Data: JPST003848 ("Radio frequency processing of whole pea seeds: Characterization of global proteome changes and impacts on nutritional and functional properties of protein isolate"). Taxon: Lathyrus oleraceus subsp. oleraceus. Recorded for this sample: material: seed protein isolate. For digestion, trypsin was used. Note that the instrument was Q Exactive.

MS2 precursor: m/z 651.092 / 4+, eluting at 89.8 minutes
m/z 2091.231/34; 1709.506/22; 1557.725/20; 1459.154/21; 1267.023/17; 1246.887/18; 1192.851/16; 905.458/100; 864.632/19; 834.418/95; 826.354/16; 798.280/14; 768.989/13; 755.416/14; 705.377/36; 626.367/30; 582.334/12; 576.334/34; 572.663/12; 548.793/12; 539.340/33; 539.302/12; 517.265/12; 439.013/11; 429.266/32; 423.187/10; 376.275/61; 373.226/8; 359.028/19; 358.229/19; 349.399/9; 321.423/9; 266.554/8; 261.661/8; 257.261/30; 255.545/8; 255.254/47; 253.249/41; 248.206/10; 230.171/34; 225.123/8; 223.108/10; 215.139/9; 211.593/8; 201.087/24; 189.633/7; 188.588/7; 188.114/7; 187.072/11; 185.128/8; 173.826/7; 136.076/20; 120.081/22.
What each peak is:
ion	m/z
y1	376.275
y2	539.340
y3	626.367
y4	755.416
b1	358.229
b2	429.266
b3	576.334
b4	705.377
b5	834.418
b6	905.458
y2-NH3^2+	261.661
int. AI	185.128
int. GE	187.072
int. EA	201.087
int. TL	215.139
Imm-F	120.081
Imm-Y	136.076
whole tag	230.171
ID: (tmt)-QAFEEAIAELDTLGEESYK(tmt)
Probability: 0.99
PTMs: a TMT 6/10/11-plex tag on the N-terminus and a TMT 6/10/11-plex tag on K19
Molecular formula: C110[13C]8H183N23[15N]2O40
Order not fixed by the main ion series: I7-E15